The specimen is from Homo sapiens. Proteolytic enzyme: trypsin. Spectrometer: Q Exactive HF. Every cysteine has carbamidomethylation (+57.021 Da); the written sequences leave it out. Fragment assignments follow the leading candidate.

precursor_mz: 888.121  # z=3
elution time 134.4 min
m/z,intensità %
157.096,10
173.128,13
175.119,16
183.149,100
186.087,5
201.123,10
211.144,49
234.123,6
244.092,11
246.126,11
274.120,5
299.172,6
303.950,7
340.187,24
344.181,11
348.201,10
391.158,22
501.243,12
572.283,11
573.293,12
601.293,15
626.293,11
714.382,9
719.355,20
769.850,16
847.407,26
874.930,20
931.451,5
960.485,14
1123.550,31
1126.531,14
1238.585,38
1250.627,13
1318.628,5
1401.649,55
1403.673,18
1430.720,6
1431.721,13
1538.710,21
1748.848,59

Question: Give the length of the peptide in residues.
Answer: The peptide has 21 residues.

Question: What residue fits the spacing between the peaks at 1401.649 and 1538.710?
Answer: A gap of 137.061 fits histidine (H), residue mass 137.059.

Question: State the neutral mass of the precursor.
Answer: Mass (neutral) 2661.341 Da, computed as (m/z − 1.00728) × 3.

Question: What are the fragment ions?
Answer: 175.119 (y1), 501.243 (y3), 572.283 (y4), 719.355 (y5), 847.407 (y6), 960.485 (y7), 1123.550 (y8), 1238.585 (y9), 1401.649 (y10), 1538.710 (y11), 769.850 (y11(2+)), 1748.848 (y13), 874.930 (y13(2+)), 931.451 (y14(2+)), 1126.531 (y17(2+)), 201.123 (b2), 173.128 (a2), 183.149 (internal PI-28), 211.144 (internal PI), 244.092 (internal EN), 340.187 (internal PIE), 348.201 (internal PLH), 391.158 (internal ENF), 601.293 (internal PIENF), 626.293 (internal PLHYD), 714.382 (internal PIENFL)

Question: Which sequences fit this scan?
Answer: LSPIENFLPLHYDYLQFAYYR (99%)

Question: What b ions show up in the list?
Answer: b2.

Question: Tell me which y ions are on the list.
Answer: y1, y3, y4, y5, y6, y7, y8, y9, y10, y11, y13, y14 and y17.